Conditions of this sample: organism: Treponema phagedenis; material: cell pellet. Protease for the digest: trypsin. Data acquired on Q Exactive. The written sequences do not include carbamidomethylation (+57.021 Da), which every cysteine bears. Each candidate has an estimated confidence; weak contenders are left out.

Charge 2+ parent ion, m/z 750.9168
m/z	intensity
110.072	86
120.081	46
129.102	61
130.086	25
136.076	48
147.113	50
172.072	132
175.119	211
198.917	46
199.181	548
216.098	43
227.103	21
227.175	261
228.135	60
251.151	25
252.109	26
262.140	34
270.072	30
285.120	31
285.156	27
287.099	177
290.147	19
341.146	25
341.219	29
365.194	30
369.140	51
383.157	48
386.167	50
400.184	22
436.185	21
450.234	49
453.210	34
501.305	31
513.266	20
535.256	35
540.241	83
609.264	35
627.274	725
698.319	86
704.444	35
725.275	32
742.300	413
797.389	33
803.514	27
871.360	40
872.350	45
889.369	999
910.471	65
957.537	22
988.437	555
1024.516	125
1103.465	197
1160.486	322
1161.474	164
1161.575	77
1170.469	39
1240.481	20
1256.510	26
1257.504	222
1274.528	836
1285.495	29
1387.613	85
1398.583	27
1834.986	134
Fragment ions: 147.113 = y(1)+ +K; 262.140 = y(2)+ +D; 535.256 = y(4)+ +CL; 698.319 = y(5)+ +Y; 797.389 = y(6)+ +V; 910.471 = y(7)+ +L; 1024.516 = y(8)+ +N; 1161.575 = y(9)+ +H; 227.175 = b(2)+ +IL; 704.444 = b(6)+; 803.514 = b(7)+ +V; 129.102 = y(1)-H2O+; 130.086 = y(1)-NH3+; 199.181 = a(2)+; 110.072 = immonium H; 136.076 = immonium Y
First choice: ILLHNLVYCLDK [99%]
Mods: only the fixed ones; Chemical formula: C69H113N17O18S; Theoretical neutral mass: 1499.8170 Da; Precursor error: +1.3 ppm; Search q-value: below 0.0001; Precursor neutral mass: 1499.819 Da; Residues whose order the peaks leave open: C9-L10
Apparently also in the isolation window: LLNGDVFDSSYDR, 2+, precursor 750.85. Ions: 175.119 = y(1)+; 290.147 = y(2)+; 341.219 = b(3)+; 453.210 = y(3)+; 513.266 = b(5)+; 540.241 = y(4)+; 627.274 = y(5)+; 742.300 = y(6)+; 889.369 = y(7)+; 988.437 = y(8)+; 1103.465 = y(9)+; 1160.486 = y(10)+; 1274.528 = y(11)+; 1387.613 = y(12)+